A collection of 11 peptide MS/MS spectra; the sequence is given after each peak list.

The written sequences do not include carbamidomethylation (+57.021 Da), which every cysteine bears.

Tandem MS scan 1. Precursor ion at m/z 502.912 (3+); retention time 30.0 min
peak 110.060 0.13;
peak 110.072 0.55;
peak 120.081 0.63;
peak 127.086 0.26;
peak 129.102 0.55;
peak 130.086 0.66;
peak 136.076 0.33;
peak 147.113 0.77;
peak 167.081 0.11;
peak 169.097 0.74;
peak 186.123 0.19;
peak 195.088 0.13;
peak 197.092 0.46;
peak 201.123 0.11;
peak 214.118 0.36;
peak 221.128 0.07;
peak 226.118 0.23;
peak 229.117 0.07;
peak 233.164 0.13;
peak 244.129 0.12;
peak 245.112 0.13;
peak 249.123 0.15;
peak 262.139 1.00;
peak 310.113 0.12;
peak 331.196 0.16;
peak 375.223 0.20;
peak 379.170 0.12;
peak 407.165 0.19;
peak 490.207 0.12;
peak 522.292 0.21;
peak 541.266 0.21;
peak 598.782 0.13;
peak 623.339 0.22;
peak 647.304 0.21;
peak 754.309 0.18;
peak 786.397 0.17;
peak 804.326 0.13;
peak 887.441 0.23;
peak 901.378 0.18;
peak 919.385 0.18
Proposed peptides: {"VNPN[Deamidated]GHTYTFIDK": "99%"}
Matched intensity: 75%
Bonds covered: 10 of 12
Organism: Homo sapiens
Fragment ions: 110.072 (imm H), 120.081 (imm F), 129.102 (y1-H2O), 130.086 (y1-NH3), 136.076 (imm Y), 147.113 (y1), 186.123 (a2), 195.088 (internal-GH), 197.092 (b2-NH3), 201.123 (internal-ID-CO), 214.118 (b2), 221.128 (internal-TF-CO), 229.117 (internal-ID), 244.129 (y2-H2O), 245.112 (y2-NH3), 249.123 (internal-TF), 262.139 (y2), 310.113 (internal-N[Deamidated]GH), 375.223 (y3), 407.165 (internal-PN[Deamidated]GH), 522.292 (y4), 541.266 (y9²⁺), 598.782 (y10²⁺), 623.339 (y5), 647.304 (y11²⁺), 786.397 (y6), 887.441 (y7)

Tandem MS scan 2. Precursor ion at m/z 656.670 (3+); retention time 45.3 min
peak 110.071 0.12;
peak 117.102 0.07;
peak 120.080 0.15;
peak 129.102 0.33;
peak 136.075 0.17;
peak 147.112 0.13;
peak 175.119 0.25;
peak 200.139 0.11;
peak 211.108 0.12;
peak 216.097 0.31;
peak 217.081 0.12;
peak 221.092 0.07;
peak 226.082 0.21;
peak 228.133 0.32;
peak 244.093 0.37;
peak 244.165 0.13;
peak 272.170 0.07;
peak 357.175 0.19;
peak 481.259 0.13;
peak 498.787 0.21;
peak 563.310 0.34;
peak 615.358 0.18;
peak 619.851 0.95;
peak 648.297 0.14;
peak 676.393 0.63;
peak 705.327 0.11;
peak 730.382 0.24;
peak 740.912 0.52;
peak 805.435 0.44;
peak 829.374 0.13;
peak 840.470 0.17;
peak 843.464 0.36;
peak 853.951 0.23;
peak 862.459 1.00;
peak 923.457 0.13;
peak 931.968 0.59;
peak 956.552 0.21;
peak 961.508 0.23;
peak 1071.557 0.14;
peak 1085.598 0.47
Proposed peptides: {"NENEEILERPAQLANAR at M+1": "90%"}
Matched intensity: 52%
Bonds covered: 9 of 16
Organism: Homo sapiens
Fragment ions: 175.119 (y1), 216.097 (a2), 226.082 (b2-H2O), 244.093 (b2), 498.787 (y9²⁺), 563.310 (y10²⁺), 619.851 (y11²⁺), 676.393 (y12²⁺), 740.912 (y13²⁺), 805.435 (y14²⁺), 840.470 (y8), 853.951 (y15-NH3²⁺), 862.459 (y15²⁺)

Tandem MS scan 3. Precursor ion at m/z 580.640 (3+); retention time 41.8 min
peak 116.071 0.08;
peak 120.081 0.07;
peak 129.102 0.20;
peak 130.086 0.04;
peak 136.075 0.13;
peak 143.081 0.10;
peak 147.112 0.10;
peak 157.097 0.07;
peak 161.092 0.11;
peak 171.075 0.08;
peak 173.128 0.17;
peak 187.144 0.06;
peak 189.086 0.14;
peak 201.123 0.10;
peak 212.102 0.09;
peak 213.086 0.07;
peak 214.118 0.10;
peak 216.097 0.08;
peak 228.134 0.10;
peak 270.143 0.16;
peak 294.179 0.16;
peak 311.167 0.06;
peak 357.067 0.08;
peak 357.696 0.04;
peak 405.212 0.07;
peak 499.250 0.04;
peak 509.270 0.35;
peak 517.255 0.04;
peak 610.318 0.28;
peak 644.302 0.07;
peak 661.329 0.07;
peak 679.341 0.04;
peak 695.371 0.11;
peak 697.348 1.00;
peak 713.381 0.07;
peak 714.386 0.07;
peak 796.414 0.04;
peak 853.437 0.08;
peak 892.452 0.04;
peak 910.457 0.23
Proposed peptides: {"STVQTITVGGVSTSQFK": "99%"}
Matched intensity: 79%
Bonds covered: 10 of 16
Organism: Homo sapiens
Fragment ions: 120.081 (imm F), 129.102 (y1-H2O), 130.086 (y1-NH3), 147.112 (y1), 157.097 (internal-VG), 161.092 (a2), 171.075 (b2-H2O), 173.128 (internal-TV-CO), 189.086 (b2), 201.123 (internal-TV), 214.118 (internal-VGG), 216.097 (internal-SQ), 228.134 (internal-VQ), 270.143 (b3-H2O), 294.179 (y2), 405.212 (y3-NH3), 499.250 (b5-H2O), 509.270 (y4), 517.255 (b5), 610.318 (y5), 679.341 (y6-H2O), 697.348 (y6), 713.381 (b7-H2O), 796.414 (y7), 853.437 (y8), 892.452 (y9-H2O), 910.457 (y9)

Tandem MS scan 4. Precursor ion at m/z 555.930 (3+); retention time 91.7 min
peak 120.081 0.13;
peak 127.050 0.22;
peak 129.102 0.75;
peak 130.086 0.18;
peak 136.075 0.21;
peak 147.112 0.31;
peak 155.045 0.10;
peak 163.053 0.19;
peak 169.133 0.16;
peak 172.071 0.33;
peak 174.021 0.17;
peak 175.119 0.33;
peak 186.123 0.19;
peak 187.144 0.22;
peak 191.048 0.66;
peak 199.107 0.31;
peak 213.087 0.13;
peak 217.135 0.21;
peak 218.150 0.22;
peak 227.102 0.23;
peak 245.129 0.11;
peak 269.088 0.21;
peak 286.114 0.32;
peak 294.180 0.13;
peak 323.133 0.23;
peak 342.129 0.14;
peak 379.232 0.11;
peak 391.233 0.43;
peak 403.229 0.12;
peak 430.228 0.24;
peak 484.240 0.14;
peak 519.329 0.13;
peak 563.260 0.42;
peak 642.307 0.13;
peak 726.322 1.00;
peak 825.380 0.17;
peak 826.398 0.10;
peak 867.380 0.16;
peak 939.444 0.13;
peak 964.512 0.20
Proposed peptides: {"[Carbamyl]-M[Oxidation]PEDGLSDDKKPFK": "90%"}
Matched intensity: 33%
Bonds covered: 6 of 13
Organism: Homo sapiens
Fragment ions: 120.081 (imm F), 129.102 (y1-H2O), 130.086 (y1-NH3), 147.112 (y1), 163.053 (a1), 191.048 (b1), 294.180 (y2), 342.129 (internal-PED), 391.233 (y3), 519.329 (y4), 964.512 (y8)

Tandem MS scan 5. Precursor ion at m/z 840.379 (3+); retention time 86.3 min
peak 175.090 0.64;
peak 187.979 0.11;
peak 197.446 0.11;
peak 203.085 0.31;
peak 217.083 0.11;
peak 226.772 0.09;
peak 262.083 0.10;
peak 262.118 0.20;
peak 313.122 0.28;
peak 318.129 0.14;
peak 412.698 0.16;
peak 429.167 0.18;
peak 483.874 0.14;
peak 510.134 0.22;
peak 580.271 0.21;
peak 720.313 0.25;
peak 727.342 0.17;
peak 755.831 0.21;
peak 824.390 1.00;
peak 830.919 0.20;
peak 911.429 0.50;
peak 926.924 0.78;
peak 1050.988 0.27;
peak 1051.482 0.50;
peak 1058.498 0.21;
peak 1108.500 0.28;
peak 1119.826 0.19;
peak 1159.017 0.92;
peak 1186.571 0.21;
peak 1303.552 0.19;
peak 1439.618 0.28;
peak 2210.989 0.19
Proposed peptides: {"AMTDTFTLQAHDQ[Deamidated]FSPFSSSSGR": "99%"}
Matched intensity: 74%
Bonds covered: 11 of 22
Organism: Homo sapiens
Fragment ions: 175.090 (a2), 203.085 (b2), 217.083 (internal-TD), 318.129 (internal-TDT), 412.698 (y8²⁺), 580.271 (y6), 720.313 (y13²⁺), 727.342 (y7), 755.831 (y14²⁺), 824.390 (y8), 911.429 (y9), 926.924 (y17²⁺), 1050.988 (y19²⁺), 1051.482 (y19²⁺ iso1), 1058.498 (y10), 1108.500 (y20²⁺), 1159.017 (y21²⁺), 1439.618 (y13)

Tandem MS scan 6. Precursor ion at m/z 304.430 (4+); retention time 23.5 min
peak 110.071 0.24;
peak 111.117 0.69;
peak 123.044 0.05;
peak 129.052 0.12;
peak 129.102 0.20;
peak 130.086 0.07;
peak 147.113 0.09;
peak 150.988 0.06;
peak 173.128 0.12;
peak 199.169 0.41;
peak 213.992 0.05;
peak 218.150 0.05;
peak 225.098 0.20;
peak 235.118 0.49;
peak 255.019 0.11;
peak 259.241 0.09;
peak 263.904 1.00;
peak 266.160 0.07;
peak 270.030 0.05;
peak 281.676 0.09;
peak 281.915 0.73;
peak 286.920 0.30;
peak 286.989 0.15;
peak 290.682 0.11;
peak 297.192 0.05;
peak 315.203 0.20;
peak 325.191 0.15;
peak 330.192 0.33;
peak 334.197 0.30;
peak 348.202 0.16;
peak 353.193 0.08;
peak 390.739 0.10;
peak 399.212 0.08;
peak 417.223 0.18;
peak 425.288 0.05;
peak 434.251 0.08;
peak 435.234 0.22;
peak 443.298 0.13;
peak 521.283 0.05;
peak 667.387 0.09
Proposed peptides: {"HPLSLSHKPAK": "99%"}
Matched intensity: 43%
Bonds covered: 9 of 10
Organism: Homo sapiens
Fragment ions: 110.071 (imm H), 129.102 (y1-H2O), 130.086 (y1-NH3), 147.113 (y1), 218.150 (y2), 235.118 (b2), 290.682 (y5²⁺), 297.192 (y3-H2O), 315.203 (y3), 325.191 (y6-H2O²⁺), 330.192 (b3-H2O), 334.197 (y6²⁺), 348.202 (b3), 353.193 (internal-SHK), 390.739 (y7²⁺), 417.223 (b4-H2O), 425.288 (y4-H2O), 434.251 (y8²⁺), 435.234 (b4), 443.298 (y4), 667.387 (y6)

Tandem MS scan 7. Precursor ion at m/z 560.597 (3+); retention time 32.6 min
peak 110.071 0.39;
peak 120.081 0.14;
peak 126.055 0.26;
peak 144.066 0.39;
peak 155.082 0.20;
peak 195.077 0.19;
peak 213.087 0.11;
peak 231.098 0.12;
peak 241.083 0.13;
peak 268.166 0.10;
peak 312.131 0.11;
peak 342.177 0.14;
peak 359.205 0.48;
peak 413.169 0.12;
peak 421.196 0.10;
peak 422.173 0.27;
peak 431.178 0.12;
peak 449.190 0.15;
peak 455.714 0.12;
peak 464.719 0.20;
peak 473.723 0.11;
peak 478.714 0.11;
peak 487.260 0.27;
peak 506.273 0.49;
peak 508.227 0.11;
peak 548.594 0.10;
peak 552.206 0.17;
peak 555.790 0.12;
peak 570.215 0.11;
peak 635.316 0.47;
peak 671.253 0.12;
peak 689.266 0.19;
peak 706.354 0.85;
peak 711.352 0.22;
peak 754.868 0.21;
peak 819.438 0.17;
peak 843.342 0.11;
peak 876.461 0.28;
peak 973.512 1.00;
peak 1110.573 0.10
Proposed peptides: {"[Acetyl]-ESSSHHPGIAEFPSR": "99%"}
Matched intensity: 83%
Bonds covered: 10 of 14
Organism: Homo sapiens
Fragment ions: 110.071 (imm H), 120.081 (imm F), 144.066 (a1), 155.082 (internal-PG), 231.098 (a2), 241.083 (b2-H2O), 268.166 (internal-PGI), 312.131 (internal-SSH), 342.177 (y3-NH3), 359.205 (y3), 422.173 (b8-H2O²⁺), 431.178 (b8²⁺), 449.190 (internal-SSHH), 478.714 (b9-H2O²⁺), 487.260 (y9²⁺), 506.273 (y4), 552.206 (b5-H2O), 555.790 (y10²⁺), 570.215 (b5), 635.316 (y5), 689.266 (b6-H2O), 706.354 (y6), 711.352 (y13²⁺), 754.868 (y14²⁺), 819.438 (y7), 843.342 (b8-H2O), 876.461 (y8), 973.512 (y9), 1110.573 (y10)

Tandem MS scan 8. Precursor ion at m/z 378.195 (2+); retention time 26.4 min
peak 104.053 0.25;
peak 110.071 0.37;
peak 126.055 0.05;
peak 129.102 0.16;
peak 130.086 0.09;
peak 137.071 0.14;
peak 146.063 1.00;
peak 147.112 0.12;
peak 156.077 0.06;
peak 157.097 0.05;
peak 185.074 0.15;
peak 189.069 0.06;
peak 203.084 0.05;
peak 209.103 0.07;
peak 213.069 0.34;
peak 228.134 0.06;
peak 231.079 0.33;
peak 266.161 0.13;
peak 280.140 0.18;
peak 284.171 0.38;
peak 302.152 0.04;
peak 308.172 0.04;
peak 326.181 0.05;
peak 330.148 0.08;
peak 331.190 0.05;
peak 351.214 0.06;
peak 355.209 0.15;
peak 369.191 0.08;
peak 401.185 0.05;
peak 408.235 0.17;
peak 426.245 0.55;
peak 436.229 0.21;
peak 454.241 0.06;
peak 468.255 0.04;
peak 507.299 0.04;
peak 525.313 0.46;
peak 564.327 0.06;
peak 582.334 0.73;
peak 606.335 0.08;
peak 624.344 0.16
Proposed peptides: {"[Acetyl]-MGVAAHK": "99%"}
Matched intensity: 82%
Bonds covered: 6 of 6
Organism: Homo sapiens
Fragment ions: 104.053 (imm M), 110.071 (imm H), 129.102 (y1-H2O), 130.086 (y1-NH3), 146.063 (a1), 147.112 (y1), 157.097 (internal-GV), 203.084 (a2), 209.103 (internal-AH), 213.069 (b2-H2O), 228.134 (internal-GVA), 231.079 (b2), 266.161 (y2-H2O), 280.140 (internal-AAH), 284.171 (y2), 302.152 (a3), 330.148 (b3), 355.209 (y3), 369.191 (p-H2O²⁺), 401.185 (b4), 408.235 (y4-H2O), 426.245 (y4), 525.313 (y5), 582.334 (y6)

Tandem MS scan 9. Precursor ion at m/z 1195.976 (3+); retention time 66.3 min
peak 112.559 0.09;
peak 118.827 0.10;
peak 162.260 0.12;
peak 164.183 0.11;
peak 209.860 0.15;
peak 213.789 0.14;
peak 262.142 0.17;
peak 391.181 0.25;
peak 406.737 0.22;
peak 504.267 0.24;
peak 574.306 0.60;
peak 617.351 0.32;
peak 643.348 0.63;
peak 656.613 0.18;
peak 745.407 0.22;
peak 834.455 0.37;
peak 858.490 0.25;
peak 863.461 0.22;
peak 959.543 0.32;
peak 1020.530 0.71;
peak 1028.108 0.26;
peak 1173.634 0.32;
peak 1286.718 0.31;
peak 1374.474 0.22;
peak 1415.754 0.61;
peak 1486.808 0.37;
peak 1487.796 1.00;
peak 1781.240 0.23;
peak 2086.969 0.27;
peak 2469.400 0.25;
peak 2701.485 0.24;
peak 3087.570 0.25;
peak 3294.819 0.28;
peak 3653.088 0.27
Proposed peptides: {"VMFPVFLGEPVSPQTLAATLAELDVTLQLLEDK at M+1": "90%"}
Matched intensity: 55%
Bonds covered: 14 of 32
Organism: Homo sapiens
Fragment ions: 262.142 (y2), 391.181 (y3), 504.267 (y4), 574.306 (b5), 617.351 (y5), 643.348 (internal-PVFLGE), 745.407 (y6), 834.455 (b7), 858.490 (y7), 959.543 (y8), 1020.530 (b9), 1173.634 (y10), 1286.718 (y11), 1415.754 (y12), 1486.808 (y13)

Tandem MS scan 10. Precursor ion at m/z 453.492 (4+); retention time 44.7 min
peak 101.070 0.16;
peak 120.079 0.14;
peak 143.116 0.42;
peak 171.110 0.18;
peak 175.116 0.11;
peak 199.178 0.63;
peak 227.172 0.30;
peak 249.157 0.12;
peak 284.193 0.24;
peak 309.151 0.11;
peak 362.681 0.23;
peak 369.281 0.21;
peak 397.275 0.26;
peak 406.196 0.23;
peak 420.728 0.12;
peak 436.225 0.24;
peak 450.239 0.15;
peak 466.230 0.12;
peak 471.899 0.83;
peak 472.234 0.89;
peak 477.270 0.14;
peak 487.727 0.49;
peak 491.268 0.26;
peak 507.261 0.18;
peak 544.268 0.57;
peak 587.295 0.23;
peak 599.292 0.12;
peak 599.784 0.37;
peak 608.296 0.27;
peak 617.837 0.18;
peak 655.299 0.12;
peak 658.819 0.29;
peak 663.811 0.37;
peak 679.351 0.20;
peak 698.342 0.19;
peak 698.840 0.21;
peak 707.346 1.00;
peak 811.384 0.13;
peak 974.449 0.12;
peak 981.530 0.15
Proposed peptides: {"ILGIPTQLYSHHFQR at M+1": "90%"}
Matched intensity: 80%
Bonds covered: 12 of 14
Organism: Homo sapiens
Fragment ions: 101.070 (imm Q), 120.079 (imm F), 143.116 (internal-LG-CO), 171.110 (internal-LG), 175.116 (y1), 199.178 (a2), 227.172 (b2), 284.193 (b3), 362.681 (y5²⁺), 369.281 (a4), 397.275 (b4), 406.196 (y6²⁺), 450.239 (y3), 471.899 (y11³⁺), 472.234 (y11³⁺ iso1), 487.727 (y7²⁺), 544.268 (y8²⁺), 587.295 (y4), 599.292 (y9-H2O²⁺), 599.784 (y9-NH3²⁺), 608.296 (y9²⁺), 658.819 (y10²⁺), 698.342 (y11-H2O²⁺), 698.840 (y11-H2O²⁺ iso1), 707.346 (y11²⁺), 811.384 (y6), 974.449 (y7)

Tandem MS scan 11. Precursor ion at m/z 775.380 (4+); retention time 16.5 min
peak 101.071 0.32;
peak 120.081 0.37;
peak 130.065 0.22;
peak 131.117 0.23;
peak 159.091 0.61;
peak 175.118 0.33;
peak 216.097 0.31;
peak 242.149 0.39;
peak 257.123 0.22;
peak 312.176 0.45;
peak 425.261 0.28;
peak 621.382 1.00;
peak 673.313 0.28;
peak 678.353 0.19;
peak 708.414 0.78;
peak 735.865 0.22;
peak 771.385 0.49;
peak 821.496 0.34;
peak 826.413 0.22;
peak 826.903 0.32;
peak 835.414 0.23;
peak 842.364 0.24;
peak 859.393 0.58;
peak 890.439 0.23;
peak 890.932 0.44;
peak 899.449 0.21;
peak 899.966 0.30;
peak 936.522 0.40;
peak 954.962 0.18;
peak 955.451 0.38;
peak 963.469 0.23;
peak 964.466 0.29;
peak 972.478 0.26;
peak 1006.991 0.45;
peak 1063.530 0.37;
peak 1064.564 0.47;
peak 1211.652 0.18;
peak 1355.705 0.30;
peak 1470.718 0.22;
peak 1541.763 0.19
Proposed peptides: {"LQETSNWLLSQQQADGSFQDLSPVIHR at M+1": "90%"}
Matched intensity: 89%
Bonds covered: 19 of 26
Organism: Homo sapiens
Fragment ions: 101.071 (imm Q), 120.081 (imm F), 159.091 (imm W), 175.118 (y1), 216.097 (internal-SQ), 242.149 (b2), 257.123 (internal-QQ), 312.176 (y2), 425.261 (y3), 621.382 (y5), 673.313 (b6), 678.353 (y12²⁺), 708.414 (y6), 735.865 (y13²⁺), 771.385 (y14²⁺), 821.496 (y7), 826.413 (y15-H2O²⁺), 826.903 (y15-NH3²⁺), 835.414 (y15²⁺), 842.364 (b7-NH3), 859.393 (b7), 890.439 (y16-H2O²⁺), 890.932 (y16-NH3²⁺), 899.449 (y16²⁺), 936.522 (y8), 954.962 (y17-NH3²⁺), 955.451 (b8-NH3), 963.469 (y17²⁺), 972.478 (b8), 1006.991 (y18²⁺), 1063.530 (y19²⁺), 1211.652 (y10), 1355.705 (y12), 1470.718 (y13), 1541.763 (y14)

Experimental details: The sample was prepared from Homo sapiens. enzyme=trypsin. Which fragmentation method? HCD.